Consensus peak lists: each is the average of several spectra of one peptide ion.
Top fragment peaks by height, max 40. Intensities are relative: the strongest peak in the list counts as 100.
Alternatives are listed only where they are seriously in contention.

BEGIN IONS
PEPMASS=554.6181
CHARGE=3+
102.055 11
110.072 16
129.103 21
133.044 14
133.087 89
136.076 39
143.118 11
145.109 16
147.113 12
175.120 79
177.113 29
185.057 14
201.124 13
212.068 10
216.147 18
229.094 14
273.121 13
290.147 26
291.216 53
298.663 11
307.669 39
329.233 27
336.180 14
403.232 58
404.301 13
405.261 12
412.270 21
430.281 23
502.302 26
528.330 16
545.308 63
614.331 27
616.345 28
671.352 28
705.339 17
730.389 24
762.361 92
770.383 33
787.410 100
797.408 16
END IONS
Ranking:
- (itraq4)-ALTDC(cam)GLGNNVIDR	almost certain, 99%
PTMs: an iTRAQ 4-plex tag on the N-terminus and carbamidomethylation on C5
Formula: C65[13C]3H116N21[15N]O24S
Calculated mass: 1660.8325 Da
Matched intensity: 58%
Backbone bonds with an ion: 13 of 13
Protein match: Falcilysin (FLN, Q76NL8)
Peak labels: 175.120 y(1) +R | 290.147 y(2) +D | 403.232 y(3) +I | 502.302 y(4) +V | 616.345 y(5) +N | 730.389 y(6) +N | 787.410 y(7) +G | 216.147 b(1) +(itraq4)-A | 329.233 b(2) +L | 430.281 b(3) +T | 545.308 b(4) +D | 705.339 b(5) +C(cam) | 762.361 b(6) +G | 273.121 y(2)-NH3 | 770.383 y(7)-NH3 | 412.270 b(3)-H2O | 229.094 internal NN | 133.044 imm(C(cam)) | 145.109 cleaved tag

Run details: Organism: Plasmodium falciparum. Ions fragmented via HCD.